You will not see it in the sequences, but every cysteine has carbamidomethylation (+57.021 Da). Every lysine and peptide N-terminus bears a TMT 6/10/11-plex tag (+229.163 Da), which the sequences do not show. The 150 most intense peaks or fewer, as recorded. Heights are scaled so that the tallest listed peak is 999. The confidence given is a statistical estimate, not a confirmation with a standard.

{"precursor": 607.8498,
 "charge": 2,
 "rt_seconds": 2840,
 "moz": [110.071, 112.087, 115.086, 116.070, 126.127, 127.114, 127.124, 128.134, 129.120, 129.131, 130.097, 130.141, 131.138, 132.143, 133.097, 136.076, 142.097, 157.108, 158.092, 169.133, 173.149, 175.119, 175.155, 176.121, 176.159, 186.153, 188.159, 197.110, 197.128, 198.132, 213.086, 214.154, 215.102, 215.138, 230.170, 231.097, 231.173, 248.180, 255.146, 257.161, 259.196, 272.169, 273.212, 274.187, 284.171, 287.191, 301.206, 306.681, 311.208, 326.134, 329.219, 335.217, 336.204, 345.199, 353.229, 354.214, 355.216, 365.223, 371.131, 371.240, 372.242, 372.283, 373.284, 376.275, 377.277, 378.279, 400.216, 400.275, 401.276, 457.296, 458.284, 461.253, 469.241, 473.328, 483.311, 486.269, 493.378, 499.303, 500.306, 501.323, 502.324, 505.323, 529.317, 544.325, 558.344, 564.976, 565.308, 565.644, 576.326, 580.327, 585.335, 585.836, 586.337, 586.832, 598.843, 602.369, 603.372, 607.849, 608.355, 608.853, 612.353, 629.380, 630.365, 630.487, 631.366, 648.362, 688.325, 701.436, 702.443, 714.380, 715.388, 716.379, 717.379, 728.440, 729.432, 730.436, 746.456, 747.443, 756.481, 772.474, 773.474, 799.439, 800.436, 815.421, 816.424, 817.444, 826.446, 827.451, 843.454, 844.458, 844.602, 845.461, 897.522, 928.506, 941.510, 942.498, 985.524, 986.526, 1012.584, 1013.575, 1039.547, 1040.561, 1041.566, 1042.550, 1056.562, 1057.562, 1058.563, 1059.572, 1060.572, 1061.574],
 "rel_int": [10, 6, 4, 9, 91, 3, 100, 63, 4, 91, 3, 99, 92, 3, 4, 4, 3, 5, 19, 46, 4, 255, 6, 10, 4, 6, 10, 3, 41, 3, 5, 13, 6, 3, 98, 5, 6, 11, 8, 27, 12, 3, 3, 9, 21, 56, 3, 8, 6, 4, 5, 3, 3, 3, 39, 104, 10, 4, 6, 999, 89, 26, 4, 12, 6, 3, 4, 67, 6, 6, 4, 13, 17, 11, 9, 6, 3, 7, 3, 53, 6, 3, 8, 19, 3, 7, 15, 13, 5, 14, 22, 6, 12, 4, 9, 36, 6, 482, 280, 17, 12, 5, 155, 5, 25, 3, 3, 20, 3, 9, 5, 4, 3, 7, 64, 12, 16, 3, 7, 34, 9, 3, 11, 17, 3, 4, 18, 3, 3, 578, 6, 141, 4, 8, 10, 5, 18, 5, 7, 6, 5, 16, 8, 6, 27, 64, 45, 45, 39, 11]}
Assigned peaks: 175.119 -> y1 +R, 274.187 -> y2 +V, 371.240 -> y3 +P, 486.269 -> y4 +D, 585.335 -> y5 +V, 714.380 -> y6 +E, 815.421 -> y7 +T, 928.506 -> y8 +L, 287.191 -> b1 +G, 400.275 -> b2 +L, 501.323 -> b3 +T, 630.365 -> b4 +E, 729.432 -> b5 +V, 844.458 -> b6 +D, 941.510 -> b7 +P, 157.108 -> y1-H2O, 158.092 -> y1-NH3, 257.161 -> y2-NH3, 353.229 -> y3-H2O, 354.214 -> y3-NH3, 469.241 -> y4-NH3, 483.311 -> b3-H2O, 612.353 -> b4-H2O, 826.446 -> b6-H2O, 259.196 -> a1, 372.283 -> a2, 473.328 -> a3, 602.369 -> a4, 701.436 -> a5, 598.843 -> p-H2O²⁺, 607.849 -> p²⁺, 169.133 -> internal-PV-CO, 197.128 -> internal-PV, 213.086 -> internal-DP, 215.102 -> internal-VD, 215.138 -> internal-LT, 231.097 -> internal-TE, 112.087 -> Imm-R-NH3, 230.170 -> whole tag, 126.127 -> reporter ion, 127.124 -> reporter ion, 128.134 -> reporter ion, 129.131 -> reporter ion, 130.141 -> reporter ion, 131.138 -> reporter ion, 132.143 -> reporter ion 13C, 176.121 -> y1 13C, 198.132 -> internal-PV 13C, 231.173 -> whole tag 13C, 355.216 -> y3-NH3 13C, 372.242 -> y3 13C, 373.284 -> a2 13C, 401.276 -> b2 13C, 502.324 -> b3 13C, 586.337 -> y5 13C, 603.372 -> a4 13C, 608.355 -> p²⁺ 13C, 608.853 -> p²⁺ 13C2, 631.366 -> b4 13C, 702.443 -> a5 13C, 715.388 -> y6 13C, 730.436 -> b5 13C, 816.424 -> y7 13C, 827.451 -> b6-H2O 13C, 845.461 -> b6 13C
Possible peptides:
1) GLTEVDPVR (confidence 0.99)
Monoisotopic mass: 1213.6869 Da | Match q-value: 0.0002 | Protein: Elongator complex protein 1 (Elp1, Q7TT37) | Protein positions: 40-48 | Protein's organism: Mus musculus | Residues whose order the peaks leave open: none

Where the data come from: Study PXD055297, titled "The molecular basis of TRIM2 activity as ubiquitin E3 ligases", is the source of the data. The study's record names Homo sapiens and Mus musculus. Sample conditions: method: TMT isobaric labelling, high pH reversed-phase fractionation, nanoLC-MS/MS DDA; fraction: fraction 7. Proteolysis was carried out with trypsin. Fragmentation method: HCD.